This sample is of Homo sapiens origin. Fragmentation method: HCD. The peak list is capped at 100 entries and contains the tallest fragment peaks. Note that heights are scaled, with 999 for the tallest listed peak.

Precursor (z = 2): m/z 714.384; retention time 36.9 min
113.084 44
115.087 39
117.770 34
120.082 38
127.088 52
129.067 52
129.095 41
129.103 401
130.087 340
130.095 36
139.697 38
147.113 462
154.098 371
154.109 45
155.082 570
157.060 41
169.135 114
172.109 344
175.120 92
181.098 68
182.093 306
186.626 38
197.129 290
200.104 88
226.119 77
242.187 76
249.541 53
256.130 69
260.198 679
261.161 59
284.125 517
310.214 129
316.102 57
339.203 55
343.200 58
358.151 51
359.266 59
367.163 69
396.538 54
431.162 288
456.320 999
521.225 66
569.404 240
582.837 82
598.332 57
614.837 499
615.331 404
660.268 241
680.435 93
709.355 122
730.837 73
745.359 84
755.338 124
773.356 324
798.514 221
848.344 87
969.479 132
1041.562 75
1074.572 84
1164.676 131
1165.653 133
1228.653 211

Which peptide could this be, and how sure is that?
QAPGEM(+15.99)TQLPVIK (secure)

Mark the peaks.
127.088 int PG-CO, 129.103 y1-H2O, 130.087 y1-NH3, 147.113 y1, 155.082 int PG, 169.135 int PV-CO, 172.109 a2, 182.093 b2-H2O, 197.129 int PV, 200.104 b2, 226.119 int APG, 242.187 y2-H2O, 260.198 y2, 284.125 int PGE, 310.214 int LPV, 339.203 int QLP, 343.200 int TQL, 359.266 y3, 431.162 int PGEM(+15.99), 456.320 y4, 569.404 y5, 582.837 y11-CH4SO^2, 614.837 y11^2, 660.268 int PGEM(+15.99)TQ, 680.435 y6-NH3, 798.514 y7

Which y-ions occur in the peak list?
y1, y2, y3, y4, y5, y7 and y11.